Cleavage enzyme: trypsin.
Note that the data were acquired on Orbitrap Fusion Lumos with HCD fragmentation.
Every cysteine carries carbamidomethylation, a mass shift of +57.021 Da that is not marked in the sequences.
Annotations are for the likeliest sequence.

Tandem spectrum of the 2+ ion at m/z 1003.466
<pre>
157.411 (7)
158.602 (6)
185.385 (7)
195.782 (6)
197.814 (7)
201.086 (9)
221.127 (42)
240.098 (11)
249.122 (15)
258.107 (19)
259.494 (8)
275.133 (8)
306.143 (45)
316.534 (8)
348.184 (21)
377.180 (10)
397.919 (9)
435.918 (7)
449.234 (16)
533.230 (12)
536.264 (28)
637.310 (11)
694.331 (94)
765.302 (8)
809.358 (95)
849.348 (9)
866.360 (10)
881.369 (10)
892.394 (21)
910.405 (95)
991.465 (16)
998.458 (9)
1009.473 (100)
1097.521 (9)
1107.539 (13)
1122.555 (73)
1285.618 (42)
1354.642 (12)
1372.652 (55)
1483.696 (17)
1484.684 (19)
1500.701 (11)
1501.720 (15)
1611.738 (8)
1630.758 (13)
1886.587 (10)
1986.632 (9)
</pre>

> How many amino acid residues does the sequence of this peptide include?
A total of 19 residues.

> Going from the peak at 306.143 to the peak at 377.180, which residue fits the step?
They sit 71.037 apart, and that matches alanine (A) (residue mass 71.037).

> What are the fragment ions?
y(3) +SNK at 348.184, y(4) +T at 449.234, y(5) +S at 536.264, y(6) +T at 637.310, y(7) +G at 694.331, y(8) +N[Deamidated] at 809.358, y(9) +T at 910.405, y(10) +V at 1009.473, y(11) +I at 1122.555, y(12) +Y at 1285.618, y(13) +S at 1372.652, y(14) +Q at 1500.701, b(2) +TF at 249.122, b(3) +G at 306.143, b(4) +A at 377.180, y(9)-H2O at 892.394, y(10)-H2O at 991.465, y(13)-H2O at 1354.642, y(15)-H2O at 1611.738, b(8)-H2O at 866.360, a(2) at 221.127, AE internal at 201.086, EQ-H2O internal at 240.098, EQ internal at 258.107

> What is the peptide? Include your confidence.
TFGAEQSYIVTN[Deamidated]GTSTSNK 0.99

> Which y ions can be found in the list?
y3, y4, y5, y6, y7, y8, y9, y10, y11, y12, y13 and y14.

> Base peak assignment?
The ion at m/z 1009.473 is y(10), corresponding to the last 10 residues (VTNGTSTSNK), charge 1+.

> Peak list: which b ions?
b2, b3 and b4.

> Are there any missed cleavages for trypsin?
None present.